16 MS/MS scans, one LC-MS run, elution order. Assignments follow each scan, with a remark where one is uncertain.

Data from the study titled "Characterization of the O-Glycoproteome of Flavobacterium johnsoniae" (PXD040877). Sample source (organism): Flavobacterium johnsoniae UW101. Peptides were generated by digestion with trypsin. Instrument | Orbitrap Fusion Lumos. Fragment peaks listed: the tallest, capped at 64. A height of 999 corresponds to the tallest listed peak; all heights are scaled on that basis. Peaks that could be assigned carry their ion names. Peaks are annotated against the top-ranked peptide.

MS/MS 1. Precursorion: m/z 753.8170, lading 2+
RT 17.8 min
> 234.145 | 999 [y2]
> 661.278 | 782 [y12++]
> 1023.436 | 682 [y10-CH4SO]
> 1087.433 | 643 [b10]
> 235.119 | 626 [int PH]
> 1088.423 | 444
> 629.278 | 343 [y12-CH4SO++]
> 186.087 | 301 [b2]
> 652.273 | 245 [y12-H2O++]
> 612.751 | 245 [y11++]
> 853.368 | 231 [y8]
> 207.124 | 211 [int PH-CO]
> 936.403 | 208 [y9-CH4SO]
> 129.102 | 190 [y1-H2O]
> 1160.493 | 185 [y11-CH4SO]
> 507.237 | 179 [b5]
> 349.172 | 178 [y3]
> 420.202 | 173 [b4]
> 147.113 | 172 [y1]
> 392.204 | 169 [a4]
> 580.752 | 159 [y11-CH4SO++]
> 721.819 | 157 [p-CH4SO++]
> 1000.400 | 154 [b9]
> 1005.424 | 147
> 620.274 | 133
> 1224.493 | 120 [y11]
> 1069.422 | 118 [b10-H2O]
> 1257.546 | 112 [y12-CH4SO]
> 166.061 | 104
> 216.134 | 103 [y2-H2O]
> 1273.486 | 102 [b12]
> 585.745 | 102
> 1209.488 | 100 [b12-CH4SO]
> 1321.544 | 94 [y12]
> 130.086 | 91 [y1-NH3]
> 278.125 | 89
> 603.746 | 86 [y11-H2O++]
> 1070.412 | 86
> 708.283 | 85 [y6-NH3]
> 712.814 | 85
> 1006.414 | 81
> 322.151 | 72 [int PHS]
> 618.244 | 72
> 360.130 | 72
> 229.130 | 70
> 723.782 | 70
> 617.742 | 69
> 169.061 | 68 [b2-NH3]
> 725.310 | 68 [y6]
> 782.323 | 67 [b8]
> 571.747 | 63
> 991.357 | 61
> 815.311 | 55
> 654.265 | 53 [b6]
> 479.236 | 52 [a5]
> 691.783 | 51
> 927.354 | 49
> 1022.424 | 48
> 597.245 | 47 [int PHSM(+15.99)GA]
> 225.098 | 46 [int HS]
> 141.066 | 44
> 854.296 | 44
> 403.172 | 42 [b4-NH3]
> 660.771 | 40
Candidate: ANPHSM(+15.99)GAW(+31.99)SADSK 85%
Modifications: oxidation on M6 and dioxidation on W9 | Backbone bonds with an ion: 11 of 13 | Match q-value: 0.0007 | Species: Flavobacterium johnsoniae

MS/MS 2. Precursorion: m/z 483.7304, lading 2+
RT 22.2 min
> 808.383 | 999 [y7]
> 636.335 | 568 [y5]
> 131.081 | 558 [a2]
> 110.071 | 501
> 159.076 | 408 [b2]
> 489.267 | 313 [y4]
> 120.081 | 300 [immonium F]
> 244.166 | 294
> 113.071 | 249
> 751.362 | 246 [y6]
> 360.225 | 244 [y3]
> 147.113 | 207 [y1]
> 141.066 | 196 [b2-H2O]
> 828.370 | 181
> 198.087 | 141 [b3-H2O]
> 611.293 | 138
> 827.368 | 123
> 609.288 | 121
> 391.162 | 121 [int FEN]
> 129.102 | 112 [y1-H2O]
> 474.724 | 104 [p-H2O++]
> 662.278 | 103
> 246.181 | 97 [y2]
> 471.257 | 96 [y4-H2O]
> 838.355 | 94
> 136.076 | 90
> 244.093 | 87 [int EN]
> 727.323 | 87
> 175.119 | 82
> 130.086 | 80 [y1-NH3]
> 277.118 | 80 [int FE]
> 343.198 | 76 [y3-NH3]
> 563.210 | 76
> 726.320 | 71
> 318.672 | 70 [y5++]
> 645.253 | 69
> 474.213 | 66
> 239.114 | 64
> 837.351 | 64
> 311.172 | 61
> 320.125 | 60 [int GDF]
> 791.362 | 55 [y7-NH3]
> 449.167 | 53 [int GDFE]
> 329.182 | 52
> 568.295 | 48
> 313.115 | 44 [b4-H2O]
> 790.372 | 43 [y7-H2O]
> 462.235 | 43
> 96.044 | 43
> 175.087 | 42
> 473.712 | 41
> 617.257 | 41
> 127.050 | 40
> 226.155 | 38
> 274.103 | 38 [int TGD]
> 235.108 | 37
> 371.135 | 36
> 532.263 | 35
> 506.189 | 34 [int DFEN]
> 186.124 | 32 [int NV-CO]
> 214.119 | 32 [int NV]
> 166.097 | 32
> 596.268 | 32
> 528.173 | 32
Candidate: GTGDFENVK 99%
Modifications: none | Backbone bonds with an ion: 7 of 8 | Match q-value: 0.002

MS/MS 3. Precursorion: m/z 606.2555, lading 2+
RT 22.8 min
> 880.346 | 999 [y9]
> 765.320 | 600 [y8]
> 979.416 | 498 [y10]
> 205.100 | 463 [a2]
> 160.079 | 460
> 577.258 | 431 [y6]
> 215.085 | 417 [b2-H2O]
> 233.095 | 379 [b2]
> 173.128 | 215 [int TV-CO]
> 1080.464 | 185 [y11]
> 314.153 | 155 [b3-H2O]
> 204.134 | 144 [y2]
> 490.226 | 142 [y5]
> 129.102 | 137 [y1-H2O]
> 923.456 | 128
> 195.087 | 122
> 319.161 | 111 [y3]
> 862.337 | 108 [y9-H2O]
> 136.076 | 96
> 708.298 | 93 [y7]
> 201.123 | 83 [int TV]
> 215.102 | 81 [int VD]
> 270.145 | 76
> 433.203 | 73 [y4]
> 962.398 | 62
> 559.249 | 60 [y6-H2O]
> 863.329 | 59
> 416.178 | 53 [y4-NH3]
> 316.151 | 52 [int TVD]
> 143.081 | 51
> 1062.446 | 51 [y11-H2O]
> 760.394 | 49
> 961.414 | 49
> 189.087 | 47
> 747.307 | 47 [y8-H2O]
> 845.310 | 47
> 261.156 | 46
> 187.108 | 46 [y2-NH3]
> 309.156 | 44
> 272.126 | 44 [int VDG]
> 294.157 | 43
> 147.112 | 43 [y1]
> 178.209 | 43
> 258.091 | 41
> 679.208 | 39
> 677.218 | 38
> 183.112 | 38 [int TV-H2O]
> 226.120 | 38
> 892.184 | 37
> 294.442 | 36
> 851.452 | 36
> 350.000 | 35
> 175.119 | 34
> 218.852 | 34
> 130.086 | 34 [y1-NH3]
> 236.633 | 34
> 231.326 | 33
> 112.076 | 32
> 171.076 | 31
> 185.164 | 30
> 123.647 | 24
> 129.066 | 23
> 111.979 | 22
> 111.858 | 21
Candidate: MTVDGMSGNN(+0.98)GK 99%
Modifications: deamidation on N10 | Backbone bonds with an ion: 11 of 11 | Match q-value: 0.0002 | Species: Flavobacterium johnsoniae

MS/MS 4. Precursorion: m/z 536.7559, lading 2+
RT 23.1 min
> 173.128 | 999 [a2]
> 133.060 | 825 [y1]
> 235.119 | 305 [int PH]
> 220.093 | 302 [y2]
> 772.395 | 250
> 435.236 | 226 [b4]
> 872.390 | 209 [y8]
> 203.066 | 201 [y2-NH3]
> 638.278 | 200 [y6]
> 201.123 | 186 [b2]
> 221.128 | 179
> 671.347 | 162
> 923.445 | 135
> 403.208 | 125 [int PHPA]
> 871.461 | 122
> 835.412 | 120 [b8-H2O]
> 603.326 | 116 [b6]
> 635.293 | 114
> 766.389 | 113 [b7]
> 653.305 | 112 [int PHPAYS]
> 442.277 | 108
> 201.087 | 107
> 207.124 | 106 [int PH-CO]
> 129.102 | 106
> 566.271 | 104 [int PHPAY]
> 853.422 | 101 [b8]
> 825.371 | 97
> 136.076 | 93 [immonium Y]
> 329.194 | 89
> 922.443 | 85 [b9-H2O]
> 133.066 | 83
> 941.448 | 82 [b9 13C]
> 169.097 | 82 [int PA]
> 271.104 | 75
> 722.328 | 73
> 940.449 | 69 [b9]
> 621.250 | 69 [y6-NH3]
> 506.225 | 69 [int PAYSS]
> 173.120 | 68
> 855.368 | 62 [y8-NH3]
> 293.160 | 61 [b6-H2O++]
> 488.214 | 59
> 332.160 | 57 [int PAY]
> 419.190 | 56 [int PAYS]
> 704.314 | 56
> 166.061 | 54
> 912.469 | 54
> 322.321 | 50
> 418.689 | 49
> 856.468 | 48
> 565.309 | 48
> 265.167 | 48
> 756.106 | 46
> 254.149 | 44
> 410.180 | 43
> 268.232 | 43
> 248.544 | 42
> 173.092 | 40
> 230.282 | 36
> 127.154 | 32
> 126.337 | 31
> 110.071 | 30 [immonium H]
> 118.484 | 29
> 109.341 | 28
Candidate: SLPHPAYSSN 99%
Modifications: none | Backbone bonds with an ion: 6 of 9 | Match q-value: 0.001 | Species: Flavobacterium johnsoniae

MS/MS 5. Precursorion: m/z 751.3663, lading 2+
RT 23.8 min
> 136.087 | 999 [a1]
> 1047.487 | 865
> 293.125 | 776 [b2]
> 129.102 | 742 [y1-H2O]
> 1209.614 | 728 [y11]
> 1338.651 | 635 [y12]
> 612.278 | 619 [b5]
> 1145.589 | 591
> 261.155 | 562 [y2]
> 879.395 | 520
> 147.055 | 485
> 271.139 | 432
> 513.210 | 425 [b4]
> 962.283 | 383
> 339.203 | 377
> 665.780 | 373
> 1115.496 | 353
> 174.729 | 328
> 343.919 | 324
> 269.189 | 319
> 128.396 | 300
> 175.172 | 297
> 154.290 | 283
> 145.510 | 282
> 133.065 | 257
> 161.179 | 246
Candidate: (+26.02)-HEGYVALQESTNK 30%

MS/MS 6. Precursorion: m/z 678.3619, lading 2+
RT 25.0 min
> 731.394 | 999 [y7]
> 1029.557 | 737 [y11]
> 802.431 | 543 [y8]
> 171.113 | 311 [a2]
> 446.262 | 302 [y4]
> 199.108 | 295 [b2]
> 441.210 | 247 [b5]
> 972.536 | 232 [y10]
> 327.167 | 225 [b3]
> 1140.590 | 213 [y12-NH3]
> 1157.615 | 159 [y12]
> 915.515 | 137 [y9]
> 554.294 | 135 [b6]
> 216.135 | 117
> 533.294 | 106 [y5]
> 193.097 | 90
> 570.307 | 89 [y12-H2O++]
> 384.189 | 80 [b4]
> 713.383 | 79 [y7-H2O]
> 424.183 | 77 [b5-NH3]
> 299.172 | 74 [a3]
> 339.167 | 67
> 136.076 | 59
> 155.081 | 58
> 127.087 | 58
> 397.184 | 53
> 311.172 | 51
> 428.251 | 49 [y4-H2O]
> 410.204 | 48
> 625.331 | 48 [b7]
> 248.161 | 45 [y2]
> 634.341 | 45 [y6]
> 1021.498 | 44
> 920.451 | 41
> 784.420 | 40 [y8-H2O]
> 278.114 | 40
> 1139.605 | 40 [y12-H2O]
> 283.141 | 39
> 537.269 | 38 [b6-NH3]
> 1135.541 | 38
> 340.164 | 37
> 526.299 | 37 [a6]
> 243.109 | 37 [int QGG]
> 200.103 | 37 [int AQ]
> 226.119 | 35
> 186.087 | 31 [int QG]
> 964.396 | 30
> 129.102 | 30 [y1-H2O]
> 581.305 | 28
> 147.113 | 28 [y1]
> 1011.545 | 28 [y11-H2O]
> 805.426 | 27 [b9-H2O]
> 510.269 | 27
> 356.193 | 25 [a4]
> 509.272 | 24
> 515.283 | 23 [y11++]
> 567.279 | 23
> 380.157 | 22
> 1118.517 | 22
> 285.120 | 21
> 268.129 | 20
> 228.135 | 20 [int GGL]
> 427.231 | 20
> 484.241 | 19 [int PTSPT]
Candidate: (+26.02)-TAQGGLAPTSPTTK 70%

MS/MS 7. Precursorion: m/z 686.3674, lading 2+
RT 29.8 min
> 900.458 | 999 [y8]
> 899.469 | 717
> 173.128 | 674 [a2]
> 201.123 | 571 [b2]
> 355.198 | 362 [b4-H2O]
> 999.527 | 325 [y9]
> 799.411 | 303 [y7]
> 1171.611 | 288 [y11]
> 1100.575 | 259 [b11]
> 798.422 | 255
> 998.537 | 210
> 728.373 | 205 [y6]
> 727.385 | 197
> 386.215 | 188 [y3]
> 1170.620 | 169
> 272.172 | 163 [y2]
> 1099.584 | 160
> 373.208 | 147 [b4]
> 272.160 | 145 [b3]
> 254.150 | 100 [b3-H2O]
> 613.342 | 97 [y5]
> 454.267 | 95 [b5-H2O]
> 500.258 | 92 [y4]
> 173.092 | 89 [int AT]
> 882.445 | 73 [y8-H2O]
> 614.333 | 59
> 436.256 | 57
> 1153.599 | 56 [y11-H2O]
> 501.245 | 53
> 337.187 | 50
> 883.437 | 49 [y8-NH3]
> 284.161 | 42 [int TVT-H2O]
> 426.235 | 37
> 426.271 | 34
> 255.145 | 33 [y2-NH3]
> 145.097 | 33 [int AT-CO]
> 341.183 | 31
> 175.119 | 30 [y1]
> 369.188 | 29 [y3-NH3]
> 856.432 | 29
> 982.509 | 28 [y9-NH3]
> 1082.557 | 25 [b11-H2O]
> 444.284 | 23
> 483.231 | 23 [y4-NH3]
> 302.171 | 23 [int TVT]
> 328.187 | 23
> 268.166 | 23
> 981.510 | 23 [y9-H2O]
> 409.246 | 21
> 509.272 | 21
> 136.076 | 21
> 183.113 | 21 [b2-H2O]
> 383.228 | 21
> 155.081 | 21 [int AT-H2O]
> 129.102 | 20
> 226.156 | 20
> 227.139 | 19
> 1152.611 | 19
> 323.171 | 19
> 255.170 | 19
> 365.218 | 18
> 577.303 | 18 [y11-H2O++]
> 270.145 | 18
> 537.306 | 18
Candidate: SIATVTAN(+0.98)LNNPR 70%; SIATVTANLN(+0.98)NPR 25%
The site of the modification is ambiguous.
Species: Flavobacterium johnsoniae

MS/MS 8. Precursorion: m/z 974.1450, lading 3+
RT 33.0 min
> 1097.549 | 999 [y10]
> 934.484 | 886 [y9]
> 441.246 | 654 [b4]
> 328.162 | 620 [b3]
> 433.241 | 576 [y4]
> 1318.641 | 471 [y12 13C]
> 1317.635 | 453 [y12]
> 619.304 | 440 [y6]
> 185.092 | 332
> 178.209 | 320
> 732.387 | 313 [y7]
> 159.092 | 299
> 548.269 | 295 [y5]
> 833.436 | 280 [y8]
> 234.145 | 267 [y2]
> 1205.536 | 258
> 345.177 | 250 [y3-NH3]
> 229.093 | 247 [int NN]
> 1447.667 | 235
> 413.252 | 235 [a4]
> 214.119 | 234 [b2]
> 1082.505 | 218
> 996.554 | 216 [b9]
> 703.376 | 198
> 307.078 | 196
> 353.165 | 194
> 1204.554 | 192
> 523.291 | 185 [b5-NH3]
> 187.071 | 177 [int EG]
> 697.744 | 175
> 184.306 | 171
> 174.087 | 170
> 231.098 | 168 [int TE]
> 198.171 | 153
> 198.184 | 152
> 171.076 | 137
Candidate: VNNIVKN(+0.98)NVSSTTTEGYYTTLADAQSK selected as M+1 50%; VNNIVKNN(+0.98)VSSTTTEGYYTTLADAQSK selected as M+1 40%
Species: Flavobacterium johnsoniae

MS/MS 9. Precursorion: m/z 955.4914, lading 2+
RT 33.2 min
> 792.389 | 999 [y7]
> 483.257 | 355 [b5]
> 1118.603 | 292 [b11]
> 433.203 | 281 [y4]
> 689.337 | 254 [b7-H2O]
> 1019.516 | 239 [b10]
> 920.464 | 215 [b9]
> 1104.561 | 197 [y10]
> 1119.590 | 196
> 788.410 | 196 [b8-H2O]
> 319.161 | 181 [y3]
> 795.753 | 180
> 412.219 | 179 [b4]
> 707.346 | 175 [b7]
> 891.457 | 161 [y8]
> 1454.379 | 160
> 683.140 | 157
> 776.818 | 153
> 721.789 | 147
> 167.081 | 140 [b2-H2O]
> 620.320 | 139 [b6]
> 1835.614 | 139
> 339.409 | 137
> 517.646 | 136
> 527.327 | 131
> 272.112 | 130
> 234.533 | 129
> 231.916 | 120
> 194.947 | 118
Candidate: (+42.01)-AAINAHSVNVVPYVNGDK 90%
Modifications: acetylation on the N-terminus | Backbone bonds with an ion: 10 of 17 | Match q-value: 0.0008 | Species: Flavobacterium johnsoniae

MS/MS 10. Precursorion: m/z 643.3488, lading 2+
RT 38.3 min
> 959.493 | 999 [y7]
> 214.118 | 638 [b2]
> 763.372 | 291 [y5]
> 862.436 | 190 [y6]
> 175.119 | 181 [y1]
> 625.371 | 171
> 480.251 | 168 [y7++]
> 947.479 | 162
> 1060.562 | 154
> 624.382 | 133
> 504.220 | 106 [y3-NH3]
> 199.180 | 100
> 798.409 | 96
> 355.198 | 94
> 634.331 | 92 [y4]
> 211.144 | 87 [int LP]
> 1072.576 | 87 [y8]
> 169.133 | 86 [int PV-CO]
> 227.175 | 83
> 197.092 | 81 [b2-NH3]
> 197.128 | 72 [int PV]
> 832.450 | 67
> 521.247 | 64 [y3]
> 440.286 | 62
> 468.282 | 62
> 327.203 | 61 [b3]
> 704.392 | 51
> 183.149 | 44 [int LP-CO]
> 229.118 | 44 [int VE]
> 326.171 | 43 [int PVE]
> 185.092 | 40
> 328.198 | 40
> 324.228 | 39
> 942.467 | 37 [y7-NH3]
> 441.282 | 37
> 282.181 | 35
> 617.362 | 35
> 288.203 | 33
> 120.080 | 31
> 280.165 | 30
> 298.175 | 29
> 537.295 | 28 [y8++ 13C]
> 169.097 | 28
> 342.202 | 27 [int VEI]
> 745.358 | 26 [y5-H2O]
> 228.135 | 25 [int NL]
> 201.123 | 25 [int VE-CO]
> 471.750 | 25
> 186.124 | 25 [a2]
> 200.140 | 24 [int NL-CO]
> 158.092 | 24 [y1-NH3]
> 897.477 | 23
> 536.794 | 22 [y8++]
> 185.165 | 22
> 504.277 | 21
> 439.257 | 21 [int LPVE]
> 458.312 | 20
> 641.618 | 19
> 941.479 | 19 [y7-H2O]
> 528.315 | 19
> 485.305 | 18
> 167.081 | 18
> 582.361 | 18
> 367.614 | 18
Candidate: VNLPVEIW(+31.99)QR 90%
Modifications: dioxidation on W8 | Backbone bonds with an ion: 7 of 9 | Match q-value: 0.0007 | Species: Flavobacterium johnsoniae

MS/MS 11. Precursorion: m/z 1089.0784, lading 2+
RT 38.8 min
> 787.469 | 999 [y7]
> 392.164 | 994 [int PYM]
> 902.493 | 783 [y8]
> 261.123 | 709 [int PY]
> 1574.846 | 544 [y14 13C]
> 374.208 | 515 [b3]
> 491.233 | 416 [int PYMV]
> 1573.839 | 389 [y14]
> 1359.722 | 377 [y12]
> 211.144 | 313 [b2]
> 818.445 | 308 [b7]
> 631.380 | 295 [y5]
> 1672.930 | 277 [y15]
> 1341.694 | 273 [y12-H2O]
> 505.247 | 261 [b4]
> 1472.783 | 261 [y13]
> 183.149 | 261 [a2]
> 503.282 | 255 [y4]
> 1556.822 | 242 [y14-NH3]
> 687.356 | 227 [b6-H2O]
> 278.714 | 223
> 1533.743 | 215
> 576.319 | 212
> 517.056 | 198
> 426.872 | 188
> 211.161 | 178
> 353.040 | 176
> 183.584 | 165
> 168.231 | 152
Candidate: LPYMVTLETNLN(+0.98)GVKNEIK 99%
Modifications: deamidation on N12 | Backbone bonds with an ion: 10 of 18 | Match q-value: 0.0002 | Species: Flavobacterium johnsoniae

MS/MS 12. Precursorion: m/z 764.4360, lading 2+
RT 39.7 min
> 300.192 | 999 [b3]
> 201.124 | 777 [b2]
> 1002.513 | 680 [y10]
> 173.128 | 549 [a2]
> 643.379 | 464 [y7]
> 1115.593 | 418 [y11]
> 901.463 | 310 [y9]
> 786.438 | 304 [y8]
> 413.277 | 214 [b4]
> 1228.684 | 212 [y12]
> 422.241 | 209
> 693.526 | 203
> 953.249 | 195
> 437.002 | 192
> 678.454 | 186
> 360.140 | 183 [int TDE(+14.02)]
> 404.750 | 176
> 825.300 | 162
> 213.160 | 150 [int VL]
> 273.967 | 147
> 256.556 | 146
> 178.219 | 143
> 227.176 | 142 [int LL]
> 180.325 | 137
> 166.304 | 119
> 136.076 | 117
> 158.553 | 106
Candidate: TVVLLTDE(+14.02)PSLAAGK 90%
Modifications: methylation on E8 | Backbone bonds with an ion: 7 of 14 | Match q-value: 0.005 | Species: Flavobacterium johnsoniae

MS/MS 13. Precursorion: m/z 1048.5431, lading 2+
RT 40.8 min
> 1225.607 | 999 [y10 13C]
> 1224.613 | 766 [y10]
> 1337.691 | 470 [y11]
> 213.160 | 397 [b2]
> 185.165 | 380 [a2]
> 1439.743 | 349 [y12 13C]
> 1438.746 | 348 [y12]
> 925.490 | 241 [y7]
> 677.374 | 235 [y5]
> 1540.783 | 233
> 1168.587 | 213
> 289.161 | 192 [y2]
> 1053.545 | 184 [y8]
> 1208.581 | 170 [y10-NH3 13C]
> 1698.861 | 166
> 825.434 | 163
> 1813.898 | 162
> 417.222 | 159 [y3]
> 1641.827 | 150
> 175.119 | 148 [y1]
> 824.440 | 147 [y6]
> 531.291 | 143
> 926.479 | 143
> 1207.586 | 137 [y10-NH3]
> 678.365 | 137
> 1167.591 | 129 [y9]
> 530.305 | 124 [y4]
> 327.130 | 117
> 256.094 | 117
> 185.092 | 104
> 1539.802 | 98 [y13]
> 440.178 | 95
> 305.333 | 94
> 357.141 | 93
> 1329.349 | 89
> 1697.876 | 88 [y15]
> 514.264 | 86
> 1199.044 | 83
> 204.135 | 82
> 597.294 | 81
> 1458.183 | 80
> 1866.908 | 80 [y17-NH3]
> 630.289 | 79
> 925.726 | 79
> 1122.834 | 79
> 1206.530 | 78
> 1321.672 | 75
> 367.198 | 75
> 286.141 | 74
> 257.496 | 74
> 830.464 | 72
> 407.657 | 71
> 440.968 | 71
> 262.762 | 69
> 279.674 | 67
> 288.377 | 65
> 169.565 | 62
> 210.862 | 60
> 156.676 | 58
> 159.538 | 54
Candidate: VIAN(+0.98)GTTTLGNQTFFLQNR 75%

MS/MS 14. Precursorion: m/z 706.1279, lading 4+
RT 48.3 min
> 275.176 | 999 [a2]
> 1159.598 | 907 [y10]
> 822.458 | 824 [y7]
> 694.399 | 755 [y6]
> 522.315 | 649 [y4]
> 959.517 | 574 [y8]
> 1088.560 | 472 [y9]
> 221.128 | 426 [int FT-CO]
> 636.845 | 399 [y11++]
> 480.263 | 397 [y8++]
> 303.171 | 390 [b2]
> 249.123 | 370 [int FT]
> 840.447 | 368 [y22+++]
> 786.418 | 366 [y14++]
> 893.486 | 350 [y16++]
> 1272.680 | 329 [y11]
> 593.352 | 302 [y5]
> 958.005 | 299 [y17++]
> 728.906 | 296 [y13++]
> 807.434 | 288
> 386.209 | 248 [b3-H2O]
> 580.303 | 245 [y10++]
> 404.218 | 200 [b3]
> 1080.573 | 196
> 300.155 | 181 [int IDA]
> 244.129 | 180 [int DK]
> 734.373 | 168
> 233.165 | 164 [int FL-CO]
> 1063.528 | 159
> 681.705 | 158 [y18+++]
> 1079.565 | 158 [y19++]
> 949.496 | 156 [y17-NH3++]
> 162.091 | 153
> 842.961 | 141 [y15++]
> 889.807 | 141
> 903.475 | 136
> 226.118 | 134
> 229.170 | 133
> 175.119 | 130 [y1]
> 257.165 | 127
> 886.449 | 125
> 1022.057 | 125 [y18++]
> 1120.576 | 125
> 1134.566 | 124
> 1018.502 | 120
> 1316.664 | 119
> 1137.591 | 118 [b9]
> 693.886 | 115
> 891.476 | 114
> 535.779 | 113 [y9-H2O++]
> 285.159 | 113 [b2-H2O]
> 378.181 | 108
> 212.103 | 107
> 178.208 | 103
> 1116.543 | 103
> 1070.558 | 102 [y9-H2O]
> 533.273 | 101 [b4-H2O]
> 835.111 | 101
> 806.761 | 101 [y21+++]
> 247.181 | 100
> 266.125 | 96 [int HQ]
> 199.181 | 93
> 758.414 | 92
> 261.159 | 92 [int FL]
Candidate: (+42.01)-IFTFLDKETIDALIAEHQTAPHLR 60%

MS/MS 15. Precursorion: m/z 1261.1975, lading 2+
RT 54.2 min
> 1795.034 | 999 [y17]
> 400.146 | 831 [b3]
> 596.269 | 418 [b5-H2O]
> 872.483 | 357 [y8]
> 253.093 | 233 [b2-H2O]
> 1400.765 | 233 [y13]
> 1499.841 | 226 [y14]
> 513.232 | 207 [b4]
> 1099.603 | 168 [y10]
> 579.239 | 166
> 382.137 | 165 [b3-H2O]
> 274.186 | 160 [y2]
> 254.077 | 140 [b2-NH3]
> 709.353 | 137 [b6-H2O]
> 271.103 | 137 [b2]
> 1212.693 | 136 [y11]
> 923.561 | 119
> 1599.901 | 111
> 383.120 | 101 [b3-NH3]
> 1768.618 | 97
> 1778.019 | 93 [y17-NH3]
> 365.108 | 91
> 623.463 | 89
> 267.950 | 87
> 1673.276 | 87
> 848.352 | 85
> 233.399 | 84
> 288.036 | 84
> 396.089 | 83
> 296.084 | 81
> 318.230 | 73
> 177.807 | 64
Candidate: (+42.01)-NNEITIPVVVSTINLPTVTAEVR 35%

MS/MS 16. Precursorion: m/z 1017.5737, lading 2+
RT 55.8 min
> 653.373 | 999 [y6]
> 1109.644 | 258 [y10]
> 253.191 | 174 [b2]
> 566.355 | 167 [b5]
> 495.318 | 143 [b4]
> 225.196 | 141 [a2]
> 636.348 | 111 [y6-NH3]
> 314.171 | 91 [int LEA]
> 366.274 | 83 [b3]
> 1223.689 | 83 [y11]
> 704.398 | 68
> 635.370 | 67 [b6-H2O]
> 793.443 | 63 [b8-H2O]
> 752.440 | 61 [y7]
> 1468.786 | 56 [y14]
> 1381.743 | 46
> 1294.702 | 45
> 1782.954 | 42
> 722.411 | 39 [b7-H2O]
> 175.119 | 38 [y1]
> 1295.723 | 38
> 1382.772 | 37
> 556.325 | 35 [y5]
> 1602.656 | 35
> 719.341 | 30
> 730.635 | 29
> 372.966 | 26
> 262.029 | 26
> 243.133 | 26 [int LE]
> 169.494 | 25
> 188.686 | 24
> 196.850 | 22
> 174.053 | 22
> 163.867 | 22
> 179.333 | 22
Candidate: (+26.02)-LILEASSANPFLVPPGNIR 90%
Modifications: an acetaldehyde adduct on the N-terminus | Backbone bonds with an ion: 10 of 18 | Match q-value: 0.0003 | Species: Flavobacterium johnsoniae